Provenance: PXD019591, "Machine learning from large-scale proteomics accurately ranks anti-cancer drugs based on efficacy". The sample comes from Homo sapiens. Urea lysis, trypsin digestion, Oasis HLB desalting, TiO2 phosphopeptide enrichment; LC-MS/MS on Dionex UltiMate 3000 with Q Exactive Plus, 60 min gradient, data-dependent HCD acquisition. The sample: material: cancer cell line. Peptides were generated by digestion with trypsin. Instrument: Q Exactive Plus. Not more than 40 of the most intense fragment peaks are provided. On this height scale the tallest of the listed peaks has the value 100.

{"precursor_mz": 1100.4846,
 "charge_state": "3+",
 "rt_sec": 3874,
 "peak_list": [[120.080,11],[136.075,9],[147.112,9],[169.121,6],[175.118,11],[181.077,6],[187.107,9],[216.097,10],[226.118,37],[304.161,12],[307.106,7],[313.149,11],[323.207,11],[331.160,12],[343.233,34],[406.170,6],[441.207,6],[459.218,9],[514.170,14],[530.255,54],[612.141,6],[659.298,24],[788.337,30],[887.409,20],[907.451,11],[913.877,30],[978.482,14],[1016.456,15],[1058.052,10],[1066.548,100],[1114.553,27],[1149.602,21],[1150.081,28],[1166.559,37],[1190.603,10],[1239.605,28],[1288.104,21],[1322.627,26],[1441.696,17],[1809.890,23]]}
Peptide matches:
  GSVSQPS[+79.9663]T[+79.9663]PS[+79.9663]PPKPTGIFQTSANSSFEPVK | 80%
  none of these | 20%
Measured neutral mass: 3298.432 Da
Interpreted peaks: y20(2+) 1066.548 | b3-H2O 226.118 | y11 1166.559 | y3 343.233 | y17 1809.890 | y22-H3PO4(2+) 1149.602 | y13 1441.696 | y9 978.482 | b4 331.160 | int(PPK) 323.207 | b4-H2O 313.149 | y8 907.451 | imm(F) 120.080 | int(SQ) 216.097 | y20-NH3(2+) 1058.052 | b5 459.218 | y1 147.112 | int(SV) 187.107 | b5-H2O 441.207